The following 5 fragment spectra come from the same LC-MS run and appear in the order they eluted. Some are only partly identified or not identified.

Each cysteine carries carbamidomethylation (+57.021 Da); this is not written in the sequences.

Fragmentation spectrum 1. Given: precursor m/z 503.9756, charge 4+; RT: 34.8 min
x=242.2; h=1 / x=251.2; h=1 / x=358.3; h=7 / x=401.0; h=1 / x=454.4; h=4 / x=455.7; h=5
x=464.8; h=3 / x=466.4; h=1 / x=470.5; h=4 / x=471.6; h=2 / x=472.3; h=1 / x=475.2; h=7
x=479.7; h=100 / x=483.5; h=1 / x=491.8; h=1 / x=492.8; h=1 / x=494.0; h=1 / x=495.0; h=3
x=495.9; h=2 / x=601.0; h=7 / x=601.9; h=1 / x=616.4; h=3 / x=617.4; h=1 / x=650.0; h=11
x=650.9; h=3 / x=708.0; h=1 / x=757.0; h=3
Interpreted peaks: 616.4 -> y5; 757.0 -> b13^2; 650.0 -> y11^2 or b11^2; 479.7 -> p-H3PO4^4; 617.4 -> y5 iso1
What it could be:
1. REGKEDEAS[Phospho]TDVDEKPK - 85%
2. REGKEDEAST[Phospho]DVDEKPK - 5%
Positional isomers that this scan does not fully resolve.
Molecular formula: C78H130N23O37P

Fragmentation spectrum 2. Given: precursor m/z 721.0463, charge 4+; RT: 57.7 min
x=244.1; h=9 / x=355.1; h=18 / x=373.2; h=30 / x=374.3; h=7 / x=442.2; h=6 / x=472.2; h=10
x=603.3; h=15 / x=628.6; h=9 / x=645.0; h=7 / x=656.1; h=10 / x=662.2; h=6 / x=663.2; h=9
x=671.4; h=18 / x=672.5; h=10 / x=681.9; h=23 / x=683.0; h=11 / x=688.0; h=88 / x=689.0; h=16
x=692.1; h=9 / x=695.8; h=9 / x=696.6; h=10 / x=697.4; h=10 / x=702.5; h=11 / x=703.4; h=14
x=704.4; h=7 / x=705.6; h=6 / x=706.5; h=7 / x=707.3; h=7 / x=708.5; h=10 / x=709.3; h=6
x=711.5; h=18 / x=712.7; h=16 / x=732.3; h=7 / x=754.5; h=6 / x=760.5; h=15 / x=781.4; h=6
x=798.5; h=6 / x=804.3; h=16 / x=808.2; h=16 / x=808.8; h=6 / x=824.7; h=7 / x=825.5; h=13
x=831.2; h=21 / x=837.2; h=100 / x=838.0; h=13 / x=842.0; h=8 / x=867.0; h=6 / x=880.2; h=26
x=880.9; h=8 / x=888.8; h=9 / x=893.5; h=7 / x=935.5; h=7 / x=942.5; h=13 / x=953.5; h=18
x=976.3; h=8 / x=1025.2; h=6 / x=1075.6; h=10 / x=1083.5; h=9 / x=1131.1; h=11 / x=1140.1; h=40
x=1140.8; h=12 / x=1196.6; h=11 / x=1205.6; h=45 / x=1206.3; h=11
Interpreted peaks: 244.1 -> y2 +PK; 373.2 -> y3 +E; 472.2 -> y4 +V; 603.3 -> y5 +M; 976.3 -> y8 +DEE; 688.0 -> y17^3; 711.5 -> y18^3 +A; 781.4 -> y20^3 +PL; 842.0 -> y21^3 +T[Phospho]; 702.5 -> b12^2; 888.8 -> b15^2 +EDE; 953.5 -> b16^2 +E; 1075.6 -> b18^2 +DE; 1140.1 -> b19^2 +E; 1205.6 -> b20^2 +M; 355.1 -> y3-H2O; 442.2 -> b4-H3PO4; 1131.1 -> b19-H2O^2; 1196.6 -> b20-H2O^2; 1206.3 -> b21-H3PO4^2; 804.3 -> y13^2 or b7-NH3; 696.6 -> p-H3PO4^4; 374.3 -> y3 iso1
What it could be:
1. ETQT[Phospho]PLATHQSEEDEEDEEMVEPK - 65%
2. ET[Phospho]QTPLATHQSEEDEEDEEMVEPK - 15%
3. ETQTPLATHQS[Phospho]EEDEEDEEMVEPK - 15%
Positional isomers that this scan does not fully resolve.

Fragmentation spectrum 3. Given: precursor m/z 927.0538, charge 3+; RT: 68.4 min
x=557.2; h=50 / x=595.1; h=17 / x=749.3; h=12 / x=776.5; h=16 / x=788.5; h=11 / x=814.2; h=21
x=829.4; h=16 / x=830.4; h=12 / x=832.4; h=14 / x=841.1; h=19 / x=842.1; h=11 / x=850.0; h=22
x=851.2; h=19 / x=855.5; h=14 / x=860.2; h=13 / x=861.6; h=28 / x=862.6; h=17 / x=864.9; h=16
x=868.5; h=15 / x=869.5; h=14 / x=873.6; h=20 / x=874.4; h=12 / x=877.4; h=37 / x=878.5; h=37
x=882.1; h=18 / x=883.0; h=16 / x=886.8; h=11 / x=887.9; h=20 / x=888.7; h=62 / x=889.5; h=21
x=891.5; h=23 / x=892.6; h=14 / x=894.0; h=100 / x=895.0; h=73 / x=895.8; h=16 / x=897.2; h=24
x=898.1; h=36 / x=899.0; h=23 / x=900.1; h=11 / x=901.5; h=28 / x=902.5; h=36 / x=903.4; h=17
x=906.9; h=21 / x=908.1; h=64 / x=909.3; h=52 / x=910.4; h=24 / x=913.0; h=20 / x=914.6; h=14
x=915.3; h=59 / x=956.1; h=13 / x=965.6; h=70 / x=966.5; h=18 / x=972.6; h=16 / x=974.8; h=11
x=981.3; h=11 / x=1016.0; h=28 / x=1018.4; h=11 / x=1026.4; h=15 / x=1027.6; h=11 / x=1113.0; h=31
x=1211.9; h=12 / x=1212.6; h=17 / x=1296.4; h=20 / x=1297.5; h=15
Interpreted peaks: no ion series assigned
What it could be: unidentified

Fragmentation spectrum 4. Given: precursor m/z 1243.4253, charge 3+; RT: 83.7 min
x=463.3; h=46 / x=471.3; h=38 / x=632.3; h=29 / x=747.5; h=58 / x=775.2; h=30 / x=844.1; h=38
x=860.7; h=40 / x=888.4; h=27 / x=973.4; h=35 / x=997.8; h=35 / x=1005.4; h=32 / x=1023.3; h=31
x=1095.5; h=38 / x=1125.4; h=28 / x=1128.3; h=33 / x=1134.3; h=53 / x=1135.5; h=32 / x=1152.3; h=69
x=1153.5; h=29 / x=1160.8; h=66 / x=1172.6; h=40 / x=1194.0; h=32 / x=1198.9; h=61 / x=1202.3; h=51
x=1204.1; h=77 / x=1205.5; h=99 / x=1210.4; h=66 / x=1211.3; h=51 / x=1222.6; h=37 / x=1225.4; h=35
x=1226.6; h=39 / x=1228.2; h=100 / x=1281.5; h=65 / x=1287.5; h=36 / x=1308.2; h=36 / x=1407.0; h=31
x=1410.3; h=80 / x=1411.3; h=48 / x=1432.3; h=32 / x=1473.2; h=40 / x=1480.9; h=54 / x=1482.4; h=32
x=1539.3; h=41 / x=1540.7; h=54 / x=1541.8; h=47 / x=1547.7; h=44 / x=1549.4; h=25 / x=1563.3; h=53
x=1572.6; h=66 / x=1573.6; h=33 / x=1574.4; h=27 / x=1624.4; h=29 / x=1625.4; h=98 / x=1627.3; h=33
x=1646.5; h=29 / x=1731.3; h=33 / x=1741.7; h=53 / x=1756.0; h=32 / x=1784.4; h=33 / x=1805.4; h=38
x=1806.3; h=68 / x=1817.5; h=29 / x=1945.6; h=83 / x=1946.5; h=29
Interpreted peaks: 1023.3 -> y8; 1152.3 -> y9 +E; 1281.5 -> y10 +E; 1410.3 -> y11 +E; 1539.3 -> y12 +E; 463.3 -> b4; 1572.6 -> b13; 1945.6 -> b16 +DEE; 973.4 -> b16^2; 1095.5 -> b18^2 +DE; 1482.4 -> b24^2; 1805.4 -> b29^2; 1627.3 -> b27-H3PO4^2; 1756.0 -> b29-H3PO4^2; 1153.5 -> y9 iso1; 1411.3 -> y11 iso1; 1573.6 -> b13 iso1; 1946.5 -> b16 iso1
What it could be:
1. VYSLPDGTFS[Phospho]S[Phospho]EEDEEDEEEEEEEEEEEET - 20%
2. VYS[Phospho]LPDGTFS[Phospho]SEEDEEDEEEEEEEEEEEET - 15%
3. VYS[Phospho]LPDGTFSS[Phospho]EEDEEDEEEEEEEEEEEET - 15%
4. VYSLPDGT[Phospho]FS[Phospho]SEEDEEDEEEEEEEEEEEET - 10%
Positional isomers that this scan does not fully resolve.

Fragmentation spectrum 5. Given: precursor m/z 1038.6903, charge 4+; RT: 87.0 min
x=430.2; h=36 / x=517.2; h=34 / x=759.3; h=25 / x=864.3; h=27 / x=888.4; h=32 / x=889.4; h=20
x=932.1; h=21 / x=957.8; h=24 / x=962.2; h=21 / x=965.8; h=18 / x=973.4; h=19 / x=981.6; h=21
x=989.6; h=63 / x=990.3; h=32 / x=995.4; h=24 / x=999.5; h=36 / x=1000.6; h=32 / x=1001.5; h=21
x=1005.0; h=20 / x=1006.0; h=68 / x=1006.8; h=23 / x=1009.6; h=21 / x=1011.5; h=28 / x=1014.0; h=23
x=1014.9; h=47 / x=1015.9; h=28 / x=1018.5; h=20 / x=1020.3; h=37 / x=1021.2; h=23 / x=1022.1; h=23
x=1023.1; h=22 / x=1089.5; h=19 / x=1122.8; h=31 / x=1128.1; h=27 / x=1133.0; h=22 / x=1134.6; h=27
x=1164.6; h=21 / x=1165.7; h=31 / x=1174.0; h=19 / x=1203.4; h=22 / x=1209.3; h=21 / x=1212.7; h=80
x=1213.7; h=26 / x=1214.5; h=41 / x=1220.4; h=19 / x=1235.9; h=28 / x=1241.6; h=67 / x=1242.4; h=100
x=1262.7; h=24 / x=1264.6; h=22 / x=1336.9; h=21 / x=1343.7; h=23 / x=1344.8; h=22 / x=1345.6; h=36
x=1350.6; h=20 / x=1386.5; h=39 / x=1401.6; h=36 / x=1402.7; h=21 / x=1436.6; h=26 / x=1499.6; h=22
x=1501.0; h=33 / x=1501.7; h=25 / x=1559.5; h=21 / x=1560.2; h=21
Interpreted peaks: 430.2 -> y4; 517.2 -> y5 +S; 759.3 -> y7 +NQ; 888.4 -> y8 +E; 1134.6 -> y10 +VF; 1350.6 -> y12 +SE; 1264.6 -> b10; 1401.6 -> b22^2; 1559.5 -> b25^2 +SEV; 1018.5 -> y9-NH3; 1174.0 -> b19-H3PO4^2; 889.4 -> y8 iso1
What it could be:
1. [Gln->pyro-Glu]-QQQQQQQQQQQEQQHSS[Phospho]FEDELSEVFENQSPDAK - 60%
2. [Gln->pyro-Glu]-QQQQQQQQQQQEQQHS[Phospho]SFEDELSEVFENQSPDAK - 25%
Positional isomers that this scan does not fully resolve.

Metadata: The sample was obtained from Mus musculus. Global hippocampal phosphoproteome profiling of the 5XFAD familial Alzheimer's disease mouse model versus wild-type mice across three ages (three, six and nine months) with equal numbers of males and females. These runs belong to the nine-month time point. Hippocampus lysed in 2% SDS with protease/phosphatase inhibitors, FASP digestion with LysC/trypsin, C18 desalting, TiO2 phosphopeptide enrichment; 300 ng injected, randomized; NanoAcquity UPLC with Orbitrap Elite LC-MS/MS. Conditions of this sample: material: hippocampus; time: 9 months of age; extract: TiO2-enriched phosphopeptides. Digested with trypsin. Acquisition: CID on LTQ Orbitrap Elite. MS2 resolution: low (0.5 m/z tolerance).